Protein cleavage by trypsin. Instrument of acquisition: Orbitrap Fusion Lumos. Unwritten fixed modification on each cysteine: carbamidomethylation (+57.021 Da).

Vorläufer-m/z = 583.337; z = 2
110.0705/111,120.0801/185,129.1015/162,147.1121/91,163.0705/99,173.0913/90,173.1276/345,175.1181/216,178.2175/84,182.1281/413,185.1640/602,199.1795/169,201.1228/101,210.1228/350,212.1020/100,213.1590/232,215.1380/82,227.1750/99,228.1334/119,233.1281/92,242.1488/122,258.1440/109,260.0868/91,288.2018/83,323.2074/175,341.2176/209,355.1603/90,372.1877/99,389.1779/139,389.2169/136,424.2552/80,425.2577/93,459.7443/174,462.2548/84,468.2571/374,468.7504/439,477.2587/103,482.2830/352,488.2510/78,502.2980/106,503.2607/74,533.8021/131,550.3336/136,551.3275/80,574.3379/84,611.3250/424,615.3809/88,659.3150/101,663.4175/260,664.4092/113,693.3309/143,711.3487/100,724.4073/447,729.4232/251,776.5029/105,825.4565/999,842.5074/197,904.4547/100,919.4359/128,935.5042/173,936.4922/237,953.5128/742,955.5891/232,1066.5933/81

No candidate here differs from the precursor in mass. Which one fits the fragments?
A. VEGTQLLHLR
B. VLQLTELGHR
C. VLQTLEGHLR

Answer: C, VLQTLEGHLR. Matches among the b and y ions: 5 for A, 10 for B and 13 for C.

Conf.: firm, 99%
Ion assignments: 175.12: y1 | 288.20: y2 | 425.26: y3 | 482.28: y4 | 611.33: y5 | 724.41: y6 | 825.46: y7 | 953.51: y8 | 477.26: y8 2+ | 1066.59: y9 | 533.80: y9 2+ | 213.16: b2 | 341.22: b3 | 935.50: y8-H2O | 936.49: y8-NH3 | 468.26: y8-H2O 2+ | 468.75: y8-NH3 2+ | 323.21: b3-H2O | 424.26: b4-H2O | 185.16: a2 | 215.14: internal TL | 242.15: internal LQ | 110.07: imm(H)